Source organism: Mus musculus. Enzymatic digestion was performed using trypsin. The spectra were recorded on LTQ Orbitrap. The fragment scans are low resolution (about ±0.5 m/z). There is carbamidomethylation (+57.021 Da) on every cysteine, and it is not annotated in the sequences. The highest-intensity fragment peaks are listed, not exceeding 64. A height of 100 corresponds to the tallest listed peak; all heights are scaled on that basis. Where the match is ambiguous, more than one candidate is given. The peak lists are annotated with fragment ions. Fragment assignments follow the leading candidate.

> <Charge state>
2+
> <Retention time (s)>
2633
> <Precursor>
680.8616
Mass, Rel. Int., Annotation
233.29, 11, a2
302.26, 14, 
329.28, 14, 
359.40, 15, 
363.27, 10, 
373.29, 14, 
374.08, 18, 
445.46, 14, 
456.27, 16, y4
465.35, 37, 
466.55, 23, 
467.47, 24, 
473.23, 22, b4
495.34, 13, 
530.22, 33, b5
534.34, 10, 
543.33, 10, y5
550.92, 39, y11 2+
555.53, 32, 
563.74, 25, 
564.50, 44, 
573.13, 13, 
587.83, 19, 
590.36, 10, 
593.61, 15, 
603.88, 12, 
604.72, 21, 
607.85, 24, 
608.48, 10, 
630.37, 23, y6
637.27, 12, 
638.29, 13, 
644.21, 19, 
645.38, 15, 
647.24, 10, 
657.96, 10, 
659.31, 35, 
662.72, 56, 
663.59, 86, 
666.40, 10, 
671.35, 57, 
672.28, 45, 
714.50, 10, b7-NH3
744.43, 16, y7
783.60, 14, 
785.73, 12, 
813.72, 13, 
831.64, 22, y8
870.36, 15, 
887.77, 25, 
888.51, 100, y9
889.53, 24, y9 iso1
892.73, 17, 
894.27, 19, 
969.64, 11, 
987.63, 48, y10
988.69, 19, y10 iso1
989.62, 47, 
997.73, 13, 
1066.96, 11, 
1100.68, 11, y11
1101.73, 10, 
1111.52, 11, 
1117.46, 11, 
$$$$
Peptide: LFIVGSNSSSSTR[+6.0201]
Match probability: 99%
Calculated mass: 1359.7090 Da | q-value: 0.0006 | Source protein: Glutamate--cysteine ligase regulatory subunit (Gclm, O09172) | Taxon: Mus musculus | Observed mass: 1359.709 Da | Order not fixed by the main ion series: L1-F2, S10-R13